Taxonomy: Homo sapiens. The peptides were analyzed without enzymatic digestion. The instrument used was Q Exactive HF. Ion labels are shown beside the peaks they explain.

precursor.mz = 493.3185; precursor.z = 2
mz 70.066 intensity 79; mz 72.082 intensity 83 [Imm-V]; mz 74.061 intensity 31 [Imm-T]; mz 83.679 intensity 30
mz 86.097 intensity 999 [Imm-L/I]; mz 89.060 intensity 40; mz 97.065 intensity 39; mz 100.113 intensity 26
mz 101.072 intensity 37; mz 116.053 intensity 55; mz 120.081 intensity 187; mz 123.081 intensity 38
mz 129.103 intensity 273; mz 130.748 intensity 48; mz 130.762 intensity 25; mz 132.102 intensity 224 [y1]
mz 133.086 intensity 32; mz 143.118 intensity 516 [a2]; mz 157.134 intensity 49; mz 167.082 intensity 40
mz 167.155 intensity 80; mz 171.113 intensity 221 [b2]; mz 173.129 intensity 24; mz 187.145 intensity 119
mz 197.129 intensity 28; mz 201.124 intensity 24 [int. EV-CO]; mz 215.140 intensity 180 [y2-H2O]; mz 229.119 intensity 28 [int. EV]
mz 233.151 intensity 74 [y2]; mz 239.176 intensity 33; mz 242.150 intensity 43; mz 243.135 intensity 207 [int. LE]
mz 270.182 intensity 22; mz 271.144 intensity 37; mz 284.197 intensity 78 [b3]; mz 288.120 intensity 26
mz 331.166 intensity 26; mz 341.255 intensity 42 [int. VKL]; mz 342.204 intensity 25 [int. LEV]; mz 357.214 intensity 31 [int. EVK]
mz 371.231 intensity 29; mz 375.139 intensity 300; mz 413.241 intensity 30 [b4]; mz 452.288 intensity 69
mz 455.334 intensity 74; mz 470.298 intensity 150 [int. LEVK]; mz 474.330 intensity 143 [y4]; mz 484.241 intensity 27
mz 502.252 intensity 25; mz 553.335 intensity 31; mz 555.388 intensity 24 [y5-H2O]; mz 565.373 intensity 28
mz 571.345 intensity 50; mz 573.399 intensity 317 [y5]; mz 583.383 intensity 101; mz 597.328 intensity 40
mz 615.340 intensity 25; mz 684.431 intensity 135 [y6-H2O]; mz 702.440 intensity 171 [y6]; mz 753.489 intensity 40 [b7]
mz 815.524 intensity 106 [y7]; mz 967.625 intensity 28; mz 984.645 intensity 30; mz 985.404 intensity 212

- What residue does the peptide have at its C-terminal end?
  L/I = leucine or isoleucine.

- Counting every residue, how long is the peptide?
  Residue count: 9.

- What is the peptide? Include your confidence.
    GLLEVKLTL (99%)

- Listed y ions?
  y1, y2, y4, y5, y6 and y7.

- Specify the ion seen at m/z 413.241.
  m/z 413.241: b4, the first 4 residues (GLLE), charge 1+.

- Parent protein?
  Thromboxane-A synthase (TBXAS1, P24557), residues 485 to 493.